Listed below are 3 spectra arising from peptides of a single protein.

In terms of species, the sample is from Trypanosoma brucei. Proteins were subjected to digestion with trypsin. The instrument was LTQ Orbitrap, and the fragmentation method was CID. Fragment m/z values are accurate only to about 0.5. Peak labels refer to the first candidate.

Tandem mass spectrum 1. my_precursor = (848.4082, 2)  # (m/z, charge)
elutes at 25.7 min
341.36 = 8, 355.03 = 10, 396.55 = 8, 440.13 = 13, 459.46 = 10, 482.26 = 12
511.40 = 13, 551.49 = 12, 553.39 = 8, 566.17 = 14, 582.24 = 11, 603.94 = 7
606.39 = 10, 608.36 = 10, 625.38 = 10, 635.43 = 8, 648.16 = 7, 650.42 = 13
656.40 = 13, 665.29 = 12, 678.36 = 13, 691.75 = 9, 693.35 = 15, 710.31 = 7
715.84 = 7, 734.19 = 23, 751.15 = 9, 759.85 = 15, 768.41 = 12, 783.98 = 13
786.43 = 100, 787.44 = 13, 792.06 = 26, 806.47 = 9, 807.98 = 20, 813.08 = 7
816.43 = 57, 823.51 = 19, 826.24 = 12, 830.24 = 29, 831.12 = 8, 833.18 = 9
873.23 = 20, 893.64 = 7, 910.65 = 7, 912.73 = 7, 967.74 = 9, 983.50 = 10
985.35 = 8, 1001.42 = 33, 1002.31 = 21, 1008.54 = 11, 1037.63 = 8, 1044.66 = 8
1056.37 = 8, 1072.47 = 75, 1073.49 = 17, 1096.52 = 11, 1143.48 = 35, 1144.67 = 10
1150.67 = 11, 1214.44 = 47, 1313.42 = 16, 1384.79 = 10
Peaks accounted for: 482.26 b5+, 553.39 b6+, 566.17 y4+, 606.39 b7-H2O+, 786.43 y6+, 787.44 y6+ M+1, 792.06 y15++, 806.47 b9-NH3+, 823.51 b9+, 873.23 y7+, 893.64 b10-NH3+, 910.65 b10+, 1001.42 y8+, 1002.31 y8+ M+1, 1072.47 y9+, 1073.49 y9+ M+1, 1143.48 y10+, 1144.67 y10+ M+1, 1214.44 y11+, 1313.42 y12+, 1384.79 y13+
What it could be: {"IPTAVAAAQSGYM(ox)EDR": "99%"}

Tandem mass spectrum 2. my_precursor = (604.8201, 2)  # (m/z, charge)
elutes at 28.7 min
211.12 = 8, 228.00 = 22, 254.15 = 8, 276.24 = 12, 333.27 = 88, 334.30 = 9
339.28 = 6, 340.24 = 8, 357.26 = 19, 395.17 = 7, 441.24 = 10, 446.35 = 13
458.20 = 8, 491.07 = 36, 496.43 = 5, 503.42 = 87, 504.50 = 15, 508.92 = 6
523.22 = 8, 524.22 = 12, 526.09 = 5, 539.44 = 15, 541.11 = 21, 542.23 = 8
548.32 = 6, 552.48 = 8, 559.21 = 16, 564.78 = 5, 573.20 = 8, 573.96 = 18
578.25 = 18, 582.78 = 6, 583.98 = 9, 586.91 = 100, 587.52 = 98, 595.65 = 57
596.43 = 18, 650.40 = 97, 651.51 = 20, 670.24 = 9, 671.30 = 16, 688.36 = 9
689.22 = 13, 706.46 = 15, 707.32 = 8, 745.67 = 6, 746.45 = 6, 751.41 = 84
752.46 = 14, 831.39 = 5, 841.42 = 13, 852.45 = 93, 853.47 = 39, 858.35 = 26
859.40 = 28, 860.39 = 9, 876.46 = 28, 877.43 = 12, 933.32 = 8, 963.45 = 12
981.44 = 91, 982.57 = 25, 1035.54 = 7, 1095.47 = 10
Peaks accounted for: 211.12 b2-NH3+, 228.00 b2+, 276.24 y2+, 333.27 y3+, 339.28 b3-H2O+, 340.24 b3-NH3+, 357.26 b3+, 441.24 b4-NH3+, 446.35 y4+, 458.20 b4+, 491.07 y9++, 503.42 y5+, 504.50 y5+ M+1, 548.32 y10++, 559.21 b5+, 595.65 parent-H2O++, 650.40 y6+, 651.51 y6+ M+1, 688.36 b6-H2O+, 706.46 b6+, 707.32 b6+ M+1, 751.41 y7+, 752.46 y7+ M+1, 852.45 y8+, 853.47 y8+ M+1, 858.35 b8-H2O+, 859.40 b8-NH3+, 860.39 b8-NH3+ M+1, 876.46 b8+, 877.43 b8+ M+1, 933.32 b9+, 963.45 y9-H2O+, 981.44 y9+, 982.57 y9+ M+1, 1095.47 y10+
What it could be: {"LNETTFGIGTR": "99%"}

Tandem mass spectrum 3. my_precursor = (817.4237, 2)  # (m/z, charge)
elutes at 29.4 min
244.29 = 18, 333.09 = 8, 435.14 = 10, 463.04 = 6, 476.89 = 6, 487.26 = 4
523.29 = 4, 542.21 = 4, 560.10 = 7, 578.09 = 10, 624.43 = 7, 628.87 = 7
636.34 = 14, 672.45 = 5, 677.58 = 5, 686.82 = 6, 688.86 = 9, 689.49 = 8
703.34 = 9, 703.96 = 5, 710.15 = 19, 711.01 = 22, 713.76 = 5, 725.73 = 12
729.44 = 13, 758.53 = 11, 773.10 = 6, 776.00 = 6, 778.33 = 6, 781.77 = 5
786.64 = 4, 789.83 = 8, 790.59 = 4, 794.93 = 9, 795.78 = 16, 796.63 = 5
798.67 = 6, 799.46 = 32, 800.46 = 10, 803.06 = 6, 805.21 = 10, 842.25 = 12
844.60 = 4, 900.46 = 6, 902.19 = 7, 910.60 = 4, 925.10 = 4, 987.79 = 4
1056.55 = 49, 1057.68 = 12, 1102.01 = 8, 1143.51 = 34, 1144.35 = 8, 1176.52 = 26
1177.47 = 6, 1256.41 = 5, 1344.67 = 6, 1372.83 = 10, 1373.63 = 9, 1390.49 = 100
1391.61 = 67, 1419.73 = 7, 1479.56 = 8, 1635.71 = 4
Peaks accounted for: 244.29 y2+, 487.26 y4+, 560.10 b5-H2O+, 578.09 b5+, 628.87 y11++, 710.15 y12++, 729.44 y6+, 844.60 y7+, 1056.55 y9+, 1057.68 y9+ M+1, 1143.51 y10+, 1144.35 y10+ M+1, 1372.83 b12-H2O+, 1390.49 b12+, 1391.61 b12+ M+1, 1419.73 y12+
What it could be: {"TIYISPDDLEKDPK": "99%"}

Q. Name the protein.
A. glutamine synthetase (Tb07.27E10.120, Q57ZJ2).

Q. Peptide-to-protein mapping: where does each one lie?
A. TIYISPDDLEKDPK (73-86), LNETTFGIGTR (345-355), IPTAVAAAQSGYMEDR (361-376).

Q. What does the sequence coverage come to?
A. In residues: 41 of 421, or 10%.